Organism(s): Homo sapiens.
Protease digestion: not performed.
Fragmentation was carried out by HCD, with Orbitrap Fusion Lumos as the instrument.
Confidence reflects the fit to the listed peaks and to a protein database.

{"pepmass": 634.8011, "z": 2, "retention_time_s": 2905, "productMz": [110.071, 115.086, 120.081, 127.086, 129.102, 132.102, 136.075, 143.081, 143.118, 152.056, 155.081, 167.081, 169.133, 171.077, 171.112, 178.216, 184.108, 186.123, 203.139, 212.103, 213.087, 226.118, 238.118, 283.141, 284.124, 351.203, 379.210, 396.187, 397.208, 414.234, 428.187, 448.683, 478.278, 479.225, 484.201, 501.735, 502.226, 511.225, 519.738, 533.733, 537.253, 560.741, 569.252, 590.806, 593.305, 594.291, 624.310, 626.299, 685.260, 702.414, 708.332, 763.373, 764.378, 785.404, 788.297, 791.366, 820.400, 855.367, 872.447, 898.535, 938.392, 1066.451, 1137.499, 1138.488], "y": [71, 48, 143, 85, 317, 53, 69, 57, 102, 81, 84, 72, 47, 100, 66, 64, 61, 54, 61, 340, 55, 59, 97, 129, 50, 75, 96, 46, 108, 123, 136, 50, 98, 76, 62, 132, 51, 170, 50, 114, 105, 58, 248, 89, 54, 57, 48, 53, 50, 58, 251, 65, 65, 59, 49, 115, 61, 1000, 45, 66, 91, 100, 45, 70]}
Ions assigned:
b8 855.367
internal PN 212.103
b7 708.332
b11²⁺ 569.252
b8²⁺ 428.187
internal PNA 283.141
y4 414.234
b8-CH4SO 791.366
b10²⁺ 533.733
y4-NH3 397.208
a2 143.118
b10 1066.451
b5 478.278
b4 379.210
imm(H) 110.071
b2 171.112
y2 203.139
internal PN-CO 184.108
b11-NH3²⁺ 560.741
b6 593.305
y1 132.102
b11 1137.499
Suggested sequence: AVAHVDDM[Oxidation]PNAL 99%
Modified residues: oxidation on M8
Chemical formula: C53H85N15O19S
Calculated monoisotopic mass: 1267.5867 Da
Error: +0.8 ppm
Share of listed intensity explained: 52%
Bond coverage: 8 of 11
Protein's organism: Homo sapiens
Order not shown by the fragments: A1-V2, A3-H4, P9-N10